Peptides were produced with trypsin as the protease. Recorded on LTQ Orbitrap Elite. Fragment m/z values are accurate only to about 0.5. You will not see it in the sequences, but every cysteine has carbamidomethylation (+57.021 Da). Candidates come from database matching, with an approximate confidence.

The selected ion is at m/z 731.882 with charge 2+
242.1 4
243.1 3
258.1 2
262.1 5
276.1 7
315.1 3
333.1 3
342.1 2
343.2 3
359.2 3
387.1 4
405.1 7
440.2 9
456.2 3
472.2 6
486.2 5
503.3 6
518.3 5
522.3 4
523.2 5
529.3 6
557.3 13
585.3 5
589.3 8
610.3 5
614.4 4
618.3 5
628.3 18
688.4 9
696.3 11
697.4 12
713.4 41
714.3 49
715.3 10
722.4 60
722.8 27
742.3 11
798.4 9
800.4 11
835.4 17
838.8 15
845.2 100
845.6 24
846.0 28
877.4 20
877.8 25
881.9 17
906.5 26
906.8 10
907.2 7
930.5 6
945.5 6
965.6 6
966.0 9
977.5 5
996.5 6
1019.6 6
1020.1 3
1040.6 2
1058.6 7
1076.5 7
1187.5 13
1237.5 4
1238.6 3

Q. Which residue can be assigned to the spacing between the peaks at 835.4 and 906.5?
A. Here the gap is 71.1, a match for alanine (A) with its residue mass of 71.0.

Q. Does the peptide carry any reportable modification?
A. Yes, record oxidation on M10.

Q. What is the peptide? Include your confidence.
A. ADVTGIALGM[Oxidation]IETR
Assignment confidence: confident, 99%
Could also be: none in contention

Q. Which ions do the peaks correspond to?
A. y2 (276.1), a4 (359.2), y3 (405.1), y4 (518.3), a6 (529.3), b6 (557.3), y11^2 (589.3), b7-18 (610.3), b7 (628.3), y13^2 (696.3), y6 (722.4), precursor-18^2 (722.8), b9 (798.4), y7 (835.4), y8 (906.5), b10 (945.5), y9 (1019.6), b11-18 (1040.6), y10 (1076.5), b12 (1187.5)

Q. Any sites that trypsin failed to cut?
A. The peptide contains none.